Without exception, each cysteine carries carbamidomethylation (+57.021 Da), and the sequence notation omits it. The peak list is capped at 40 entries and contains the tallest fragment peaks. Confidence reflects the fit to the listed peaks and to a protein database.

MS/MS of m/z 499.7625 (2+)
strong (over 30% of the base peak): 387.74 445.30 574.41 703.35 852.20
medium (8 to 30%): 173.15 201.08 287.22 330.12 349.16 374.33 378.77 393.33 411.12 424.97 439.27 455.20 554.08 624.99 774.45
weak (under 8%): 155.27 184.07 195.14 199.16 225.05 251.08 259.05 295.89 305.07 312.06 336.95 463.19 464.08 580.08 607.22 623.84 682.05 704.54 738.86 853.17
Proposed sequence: (pyro)-QIAEEAGGIK
How sure: firm
Also possible: none close
Molecular formula: C43H71N11O16 | Monoisotopic mass: 997.5080 Da | Precursor mass error: +2.4 ppm | Backbone bonds with an ion: 7 of 9 | Taxon: Bacillus subtilis | Observed mass: 997.510 Da
Fragment matches: 225.05: b2, 295.89: b3, 374.33: y4, 378.77: y8-H2O^2, 387.74: y8^2, 424.97: b4, 445.30: y5, 554.08: b5, 574.41: y6, 607.22: b6-H2O, 624.99: b6, 682.05: b7, 703.35: y7, 704.54: y7 isotope, 774.45: y8, 852.20: b9, 853.17: b9 isotope

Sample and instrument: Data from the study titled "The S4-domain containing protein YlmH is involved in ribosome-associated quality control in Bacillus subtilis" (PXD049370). Sampled organism(s): Bacillus subtilis subsp. subtilis str. 168. Proteins were proteolysed with trypsin. The data come from Q Exactive Plus. Fragments were measured at unit resolution, so match them within 0.5 m/z.